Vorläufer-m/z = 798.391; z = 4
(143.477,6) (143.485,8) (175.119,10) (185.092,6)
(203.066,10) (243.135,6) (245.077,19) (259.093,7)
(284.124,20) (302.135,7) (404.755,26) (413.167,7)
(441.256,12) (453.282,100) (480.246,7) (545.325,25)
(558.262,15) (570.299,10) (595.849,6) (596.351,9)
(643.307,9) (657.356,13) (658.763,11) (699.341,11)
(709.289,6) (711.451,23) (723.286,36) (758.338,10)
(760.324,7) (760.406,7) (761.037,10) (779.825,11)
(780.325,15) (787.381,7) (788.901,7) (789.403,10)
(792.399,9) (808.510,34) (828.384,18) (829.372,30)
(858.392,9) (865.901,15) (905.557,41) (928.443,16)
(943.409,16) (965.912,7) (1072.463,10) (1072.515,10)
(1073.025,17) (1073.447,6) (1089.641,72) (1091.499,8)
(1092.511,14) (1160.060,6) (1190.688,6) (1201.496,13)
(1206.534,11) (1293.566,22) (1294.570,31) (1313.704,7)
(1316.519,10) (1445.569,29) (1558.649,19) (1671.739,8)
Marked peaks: 175.12 -> y1, 711.45 -> y6, 808.51 -> y7, 404.76 -> y7++, 905.56 -> y8, 453.28 -> y8++, 1089.64 -> y10, 545.33 -> y10++, 1190.69 -> y11, 595.85 -> y11++, 760.41 -> y14++, 441.26 -> b3, 570.30 -> b4, 699.34 -> b5, 828.38 -> b6, 943.41 -> b7, 1072.46 -> b8, 1201.50 -> b9, 1316.52 -> b10, 658.76 -> b10++, 1445.57 -> b11, 723.29 -> b11++, 1558.65 -> b12, 779.83 -> b12++, 1671.74 -> b13, 185.09 -> internal PS, 243.14 -> internal EL, 245.08 -> internal ED, 259.09 -> internal EE, 284.12 -> internal EAT-H2O, 302.14 -> internal EAT, 596.35 -> y11++ iso1, 780.33 -> b12++ iso1
Best candidate: [Carbamidomethyl]-RQVEEEDEEDELIEEATPSPPPIVVQR 30%; alternatively RQVE[Carbamidomethyl]EEDEEDELIEEATPSPPPIVVQR 10%
The site of the modification is ambiguous.
Precursor neutral mass: 3189.535 Da

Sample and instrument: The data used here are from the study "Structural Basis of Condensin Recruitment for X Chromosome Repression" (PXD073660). Sample origin: Caenorhabditis elegans. Sample conditions: treatment: BS3 cross-linking; dose: 0.5 mM BS3; extract: in-gel trypsin digest of cross-linked bands. Protein digestion was performed with trypsin. Note that the instrument was Orbitrap Ascend.